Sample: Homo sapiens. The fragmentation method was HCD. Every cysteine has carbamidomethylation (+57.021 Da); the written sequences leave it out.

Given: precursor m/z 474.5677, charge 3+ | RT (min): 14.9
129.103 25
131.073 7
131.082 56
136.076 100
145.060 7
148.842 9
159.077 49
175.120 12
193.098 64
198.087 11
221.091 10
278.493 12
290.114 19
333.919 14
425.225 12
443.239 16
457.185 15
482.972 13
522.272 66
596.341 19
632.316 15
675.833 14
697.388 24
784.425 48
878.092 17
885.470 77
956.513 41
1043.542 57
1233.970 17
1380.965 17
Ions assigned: 129.103 y1-H2O | 131.082 a2 | 136.076 immonium Y | 145.060 internal SG | 159.077 b2 | 193.098 internal GY-CO | 198.087 b3-H2O | 221.091 internal GY | 443.239 y8²⁺ | 522.272 y10²⁺ | 596.341 y5 | 632.316 y12²⁺ | 675.833 y13²⁺ | 697.388 y6 | 784.425 y7 | 885.470 y8 | 956.513 y9 | 1043.542 y10
Call: ASGYSATSTSSFKK
Estimated probability: 0.99
Modified residues: none
Chemical formula: C61H96N16O23
Monoisotopic mass: 1420.6834 Da
Bond coverage: 8 of 13
Source protein: Ceramide transfer protein (CERT1, Q9Y5P4)
Organism: Homo sapiens
Precursor neutral mass: 1420.681 Da